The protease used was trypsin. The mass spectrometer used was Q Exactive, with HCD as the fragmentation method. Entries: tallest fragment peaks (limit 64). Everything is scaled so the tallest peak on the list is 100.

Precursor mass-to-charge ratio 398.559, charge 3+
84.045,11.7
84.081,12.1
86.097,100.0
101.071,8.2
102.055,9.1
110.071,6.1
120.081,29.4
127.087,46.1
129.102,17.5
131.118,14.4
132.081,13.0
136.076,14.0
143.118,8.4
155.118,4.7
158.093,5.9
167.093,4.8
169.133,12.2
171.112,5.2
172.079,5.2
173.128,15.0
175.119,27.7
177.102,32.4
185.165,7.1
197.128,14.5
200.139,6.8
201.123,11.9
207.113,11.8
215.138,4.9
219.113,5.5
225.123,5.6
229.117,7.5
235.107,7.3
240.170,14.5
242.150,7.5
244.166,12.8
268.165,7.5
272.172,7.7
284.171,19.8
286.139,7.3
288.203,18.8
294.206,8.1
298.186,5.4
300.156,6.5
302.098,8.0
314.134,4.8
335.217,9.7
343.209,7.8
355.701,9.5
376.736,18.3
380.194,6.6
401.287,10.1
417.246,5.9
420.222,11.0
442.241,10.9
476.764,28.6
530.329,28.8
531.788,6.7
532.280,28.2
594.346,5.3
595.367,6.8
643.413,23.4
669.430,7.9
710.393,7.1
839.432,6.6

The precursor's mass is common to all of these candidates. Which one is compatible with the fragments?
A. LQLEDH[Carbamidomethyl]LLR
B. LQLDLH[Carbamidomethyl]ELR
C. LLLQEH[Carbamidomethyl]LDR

A; LQLEDH[Carbamidomethyl]LLR. b and y ions matched to peaks: 11 for A, 7 for B and 1 for C.

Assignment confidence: 90%
Fragment matches:
175.119  y1+
288.203  y2+
401.287  y3+
595.367  y4+
298.186  y4++
710.393  y5+
355.701  y5++
839.432  y6+
420.222  y6++
476.764  y7++
242.150  b2+
158.093  y1-NH3+
531.788  y8-H2O++
532.280  y8-NH3++
225.123  b2-NH3+
84.045  immonium E-H2O
86.097  immonium L/I
101.071  immonium Q
102.055  immonium E
110.071  immonium H